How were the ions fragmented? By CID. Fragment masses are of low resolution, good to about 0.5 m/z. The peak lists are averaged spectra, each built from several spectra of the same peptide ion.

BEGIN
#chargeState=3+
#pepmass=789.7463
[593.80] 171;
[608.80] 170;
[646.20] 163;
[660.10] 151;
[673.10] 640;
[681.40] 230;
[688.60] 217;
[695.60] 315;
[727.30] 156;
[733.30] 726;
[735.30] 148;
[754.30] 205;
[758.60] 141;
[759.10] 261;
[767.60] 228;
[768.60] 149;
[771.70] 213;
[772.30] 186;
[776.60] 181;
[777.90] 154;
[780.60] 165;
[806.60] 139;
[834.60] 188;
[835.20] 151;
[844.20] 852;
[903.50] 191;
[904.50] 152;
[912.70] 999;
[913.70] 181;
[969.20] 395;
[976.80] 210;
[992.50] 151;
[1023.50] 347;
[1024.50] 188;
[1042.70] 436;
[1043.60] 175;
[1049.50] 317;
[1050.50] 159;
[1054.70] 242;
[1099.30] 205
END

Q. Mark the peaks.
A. y7+ at 735.30, y9+ at 992.50, y10+ at 1049.50, y11++ at 593.80, y13++ at 673.10, y15++ at 759.10, y17++ at 844.20, y18++ at 912.70, y19++ at 969.20, y20++ at 1042.70, y20+++ at 695.60, y21++ at 1099.30, y21+++ at 733.30, b6+ at 681.40, b10+ at 1023.50, b13++ at 660.10, b14++ at 688.60, b21++ at 1054.70, y8+ or y16-H2O++ at 806.60, b10+ isotope at 1024.50, y10+ isotope at 1050.50

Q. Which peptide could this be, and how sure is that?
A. AVIFLHGLGDTGHGWAEAFAGIK
How sure: 0.99
Alternatives: n/a

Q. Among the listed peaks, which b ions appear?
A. b6, b10, b13, b14 and b21.